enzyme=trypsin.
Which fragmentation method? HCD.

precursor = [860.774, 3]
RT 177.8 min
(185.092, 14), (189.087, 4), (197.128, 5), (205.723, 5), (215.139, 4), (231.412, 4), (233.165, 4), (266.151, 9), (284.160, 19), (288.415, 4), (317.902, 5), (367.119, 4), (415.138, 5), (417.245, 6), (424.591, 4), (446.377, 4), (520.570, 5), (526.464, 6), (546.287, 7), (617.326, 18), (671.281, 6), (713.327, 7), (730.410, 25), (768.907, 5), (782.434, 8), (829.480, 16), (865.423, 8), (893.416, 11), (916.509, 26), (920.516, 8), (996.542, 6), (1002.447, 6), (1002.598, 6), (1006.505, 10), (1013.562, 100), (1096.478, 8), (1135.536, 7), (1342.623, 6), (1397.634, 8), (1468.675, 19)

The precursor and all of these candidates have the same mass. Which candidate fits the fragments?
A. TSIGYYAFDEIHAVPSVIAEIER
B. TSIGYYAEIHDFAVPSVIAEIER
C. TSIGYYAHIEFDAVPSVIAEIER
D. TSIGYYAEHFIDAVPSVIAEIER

C; TSIGYYAHIEFDAVPSVIAEIER.

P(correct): 99%
Ions assigned: 417.245 [y3]; 546.287 [y4]; 617.326 [y5]; 730.410 [y6]; 829.480 [y7]; 916.509 [y8]; 1013.562 [y9]; 189.087 [b2]; 893.416 [b8]; 1006.505 [b9]; 1135.536 [b10]; 1397.634 [b12]; 1468.675 [b13]; 996.542 [y9-NH3]; 284.160 [b3-H2O]; 865.423 [a8]; 185.092 [int(PS)]; 197.128 [int(VP)]